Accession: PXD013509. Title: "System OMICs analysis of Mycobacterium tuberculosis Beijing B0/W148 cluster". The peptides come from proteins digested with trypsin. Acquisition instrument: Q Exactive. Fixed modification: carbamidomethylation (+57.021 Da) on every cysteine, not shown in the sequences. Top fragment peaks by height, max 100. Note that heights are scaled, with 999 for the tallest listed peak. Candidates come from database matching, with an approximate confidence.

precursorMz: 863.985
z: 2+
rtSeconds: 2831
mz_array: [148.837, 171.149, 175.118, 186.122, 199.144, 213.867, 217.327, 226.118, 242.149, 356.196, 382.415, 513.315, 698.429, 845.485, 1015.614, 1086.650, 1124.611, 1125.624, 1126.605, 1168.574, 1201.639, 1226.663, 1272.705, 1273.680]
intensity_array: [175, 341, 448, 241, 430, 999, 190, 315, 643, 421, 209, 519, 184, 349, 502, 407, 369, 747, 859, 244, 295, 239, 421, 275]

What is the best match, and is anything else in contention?
LQNVADAGIFGKPQLR
Estimated probability: 99%

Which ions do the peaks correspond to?
175.118 is y1, 242.149 is b2, 356.196 is b3, 513.315 is y4, 698.429 is y6, 845.485 is y7, 1015.614 is y9, 1086.650 is y10, 1272.705 is y12

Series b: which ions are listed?
b2 and b3.

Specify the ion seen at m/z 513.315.
That peak, m/z 513.315, is y4: the last 4 residues (PQLR), charge 1+.